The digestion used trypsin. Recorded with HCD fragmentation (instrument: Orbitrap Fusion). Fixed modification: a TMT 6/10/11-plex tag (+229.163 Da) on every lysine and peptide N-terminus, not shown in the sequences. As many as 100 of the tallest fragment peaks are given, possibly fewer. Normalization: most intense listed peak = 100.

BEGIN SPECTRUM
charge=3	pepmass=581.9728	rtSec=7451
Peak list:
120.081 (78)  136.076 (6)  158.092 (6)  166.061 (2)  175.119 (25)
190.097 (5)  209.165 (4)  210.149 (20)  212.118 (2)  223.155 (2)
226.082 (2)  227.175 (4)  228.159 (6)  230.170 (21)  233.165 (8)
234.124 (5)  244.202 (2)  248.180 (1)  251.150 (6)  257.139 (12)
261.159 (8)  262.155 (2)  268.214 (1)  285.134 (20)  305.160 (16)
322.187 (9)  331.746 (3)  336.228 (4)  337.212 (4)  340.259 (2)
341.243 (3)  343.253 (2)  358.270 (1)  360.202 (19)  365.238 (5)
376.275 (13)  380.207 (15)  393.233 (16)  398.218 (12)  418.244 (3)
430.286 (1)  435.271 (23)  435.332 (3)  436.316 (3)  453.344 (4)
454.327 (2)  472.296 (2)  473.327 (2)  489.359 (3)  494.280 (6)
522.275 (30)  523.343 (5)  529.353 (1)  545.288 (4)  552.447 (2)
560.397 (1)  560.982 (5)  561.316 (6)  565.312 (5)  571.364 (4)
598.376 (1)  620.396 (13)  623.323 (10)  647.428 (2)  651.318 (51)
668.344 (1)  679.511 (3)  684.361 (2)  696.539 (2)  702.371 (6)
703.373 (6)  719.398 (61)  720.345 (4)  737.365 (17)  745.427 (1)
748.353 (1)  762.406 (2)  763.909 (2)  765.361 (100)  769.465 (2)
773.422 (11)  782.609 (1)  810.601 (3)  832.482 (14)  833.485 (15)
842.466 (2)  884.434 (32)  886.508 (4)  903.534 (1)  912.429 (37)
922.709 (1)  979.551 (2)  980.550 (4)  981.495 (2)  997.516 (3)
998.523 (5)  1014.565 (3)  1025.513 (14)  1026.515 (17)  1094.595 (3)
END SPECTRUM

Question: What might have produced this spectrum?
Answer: YEENFLHFLFR (confidence 99%)

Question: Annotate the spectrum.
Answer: y1 (175.119); y2 (322.187); y3 (435.271); y5 (719.398); y5 2+ (360.202); y6 (832.482); y7 (979.551); b1 (393.233); b2 (522.275); b3 (651.318); b4 (765.361); b5 (912.429); b6 (1025.513); y1-NH3 (158.092); y2-NH3 (305.160); y3-NH3 (418.244); y4-NH3 (565.312); y5-NH3 (702.371); a1 (365.238); a2 (494.280); a3 (623.323); a4 (737.365); a5 (884.434); a6 (997.516); int(LH-CO) (223.155); int(FL-CO) (233.165); int(LH) (251.150); int(HF-CO) (257.139); int(FL) (261.159); int(HF) (285.134); int(FLH) (398.218); int(FLHF) (545.288); immonium F (120.081); immonium Y (136.076); whole tag (230.170); b6 M+1 (1026.515)

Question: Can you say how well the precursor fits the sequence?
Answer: m/z calculated: 581.9734. Resulting error: -1.0 ppm.

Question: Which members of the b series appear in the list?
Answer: b1, b2, b3, b4, b5 and b6.

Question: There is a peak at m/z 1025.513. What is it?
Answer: The identity of the m/z 1025.513 peak is b6: the first 6 residues (YEENFL), charge 1+.

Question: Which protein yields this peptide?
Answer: E3 ubiquitin-protein ligase listerin (Ltn1, Q9VW09), residues 1498 to 1508.